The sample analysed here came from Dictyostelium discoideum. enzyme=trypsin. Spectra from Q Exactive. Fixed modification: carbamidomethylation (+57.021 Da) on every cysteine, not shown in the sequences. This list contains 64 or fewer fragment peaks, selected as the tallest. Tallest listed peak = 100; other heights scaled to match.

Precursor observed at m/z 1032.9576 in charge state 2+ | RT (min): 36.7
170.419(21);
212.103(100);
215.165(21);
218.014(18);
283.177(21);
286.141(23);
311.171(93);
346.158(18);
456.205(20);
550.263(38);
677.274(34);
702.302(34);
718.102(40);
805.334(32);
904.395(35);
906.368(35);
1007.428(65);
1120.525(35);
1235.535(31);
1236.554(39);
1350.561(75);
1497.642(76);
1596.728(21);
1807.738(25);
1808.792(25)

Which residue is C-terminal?
Arginine (R).

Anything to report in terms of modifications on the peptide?
Yes: deamidation on N7.

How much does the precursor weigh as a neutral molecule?
Result 2063.901 Da; calc: (m/z − 1.00728) × 2.

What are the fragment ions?
- internal PN, 212.10
- internal PNV, 311.17
- y13, 1497.64
- y12, 1350.56
- y9, 1007.43
- b5-18, 550.26
- y10, 1120.53
- y16(2+), 904.40
- y8, 906.37
- y5, 677.27
- y7, 805.33
- y11, 1235.54
- y14, 1596.73

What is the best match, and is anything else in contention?
EQPNVFN[Deamidated]DITTGANNCNR, almost certain, 99%

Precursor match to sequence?
The error is +1.9 ppm, given a calculated m/z of 1032.9556.

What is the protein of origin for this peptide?
Peptidase S8 and S53 domain-containing protein (V4-7, Q54TD0), residues 649 to 666 (shared; other genes: 1).

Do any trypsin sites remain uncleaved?
Zero.

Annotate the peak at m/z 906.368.
Peak m/z 906.368 -> y8: the last 8 residues (TGANNCNR), charge 1+.